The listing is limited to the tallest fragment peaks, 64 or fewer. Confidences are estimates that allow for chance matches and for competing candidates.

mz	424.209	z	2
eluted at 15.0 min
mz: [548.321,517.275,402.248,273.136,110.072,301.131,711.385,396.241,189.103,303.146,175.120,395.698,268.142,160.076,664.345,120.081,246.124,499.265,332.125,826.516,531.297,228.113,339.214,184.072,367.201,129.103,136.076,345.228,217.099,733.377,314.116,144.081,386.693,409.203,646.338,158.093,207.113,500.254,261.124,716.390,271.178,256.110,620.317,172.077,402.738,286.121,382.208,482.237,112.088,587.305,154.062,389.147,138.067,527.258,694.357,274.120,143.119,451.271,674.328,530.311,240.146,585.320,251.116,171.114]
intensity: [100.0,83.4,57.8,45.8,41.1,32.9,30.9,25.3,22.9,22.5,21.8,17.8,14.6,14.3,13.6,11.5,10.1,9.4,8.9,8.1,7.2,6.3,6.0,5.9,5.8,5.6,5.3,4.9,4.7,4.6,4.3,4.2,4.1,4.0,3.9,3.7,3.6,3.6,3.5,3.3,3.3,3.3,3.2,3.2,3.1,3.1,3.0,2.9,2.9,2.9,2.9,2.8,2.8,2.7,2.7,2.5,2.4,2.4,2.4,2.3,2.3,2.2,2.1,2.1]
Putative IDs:
1. GGS[Dehydrated]FDGGIR, strong
Monoisotopic mass: 846.3984 Da; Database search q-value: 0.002; From protein: 4-hydroxy-tetrahydrodipicolinate reductase (dapB, A0A1M6B6A5); Stretches of unproven order: G2-S3, G7-I8
Assignments: y5+ = 517.275 | y4+ = 402.248 | y1+ = 175.120 | y8++ = 395.698 | y6+ = 664.345 | imm. F = 120.081 | y5-H2O+ = 499.265 | int S[Dehydrated]FD = 332.125 | b3+ = 184.072 | y3+ = 345.228 | int S[Dehydrated]FD-H2O = 314.116 | y8-H2O++ = 386.693 | y6-H2O+ = 646.338 | y1-NH3+ = 158.093 | y5-NH3+ = 500.254 | y2-NH3+ = 271.178 | int GS[Dehydrated]F-H2O = 256.110 | imm. R-NH3 = 112.088 | int GS[Dehydrated]FD = 389.147 | int GS[Dehydrated]F = 274.120

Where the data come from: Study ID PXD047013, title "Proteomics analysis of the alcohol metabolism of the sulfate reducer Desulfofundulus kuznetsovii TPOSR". The sample was taken from Desulfofundulus sp. TPOSR. Conditions of this sample: strain: TPOSR (DSM 110707); genome: GCF_011393055.1; material: cells; treatment: lactate (20 mM) as electron donor; time: mid-exponential phase. For digestion, trypsin was used. The measurements used Orbitrap Exploris 480 as the mass spectrometer and HCD for fragmentation.